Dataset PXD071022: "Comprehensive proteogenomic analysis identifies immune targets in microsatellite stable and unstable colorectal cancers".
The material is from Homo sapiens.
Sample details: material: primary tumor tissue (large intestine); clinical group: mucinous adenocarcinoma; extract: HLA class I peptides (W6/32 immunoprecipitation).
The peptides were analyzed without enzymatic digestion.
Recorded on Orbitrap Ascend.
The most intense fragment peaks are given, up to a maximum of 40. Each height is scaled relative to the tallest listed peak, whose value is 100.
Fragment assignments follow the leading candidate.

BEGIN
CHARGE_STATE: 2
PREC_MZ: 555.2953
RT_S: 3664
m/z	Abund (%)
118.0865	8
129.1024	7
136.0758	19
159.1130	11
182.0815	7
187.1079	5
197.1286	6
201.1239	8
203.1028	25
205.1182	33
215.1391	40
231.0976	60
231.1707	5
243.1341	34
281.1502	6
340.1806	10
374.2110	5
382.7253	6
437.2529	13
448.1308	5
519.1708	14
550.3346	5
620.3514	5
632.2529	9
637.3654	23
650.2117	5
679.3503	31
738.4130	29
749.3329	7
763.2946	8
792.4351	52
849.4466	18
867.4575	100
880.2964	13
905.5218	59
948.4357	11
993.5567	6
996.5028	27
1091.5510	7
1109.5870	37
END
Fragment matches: y1 at 118.09 | y2 at 281.15 | y3 at 437.25 | y4 at 550.33 | y5 at 637.37 | y6 at 738.41 | y7 at 867.46 | y8 at 996.50 | b2 at 243.13 | y7-18 at 849.45 | a2 at 215.14 | parent at 1109.59 | int(SI) at 201.12 | int(ET-28) at 203.10 | int(ET) at 231.10 | immonium Y at 136.08
Best hit: LEETSIRYV, 99%
Modified residues: none
Formula: C49H80N12O17
Intensity explained: 58%
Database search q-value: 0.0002
Protein's organism: Homo sapiens
Observed mass: 1108.576 Da
Stretches of unproven order: none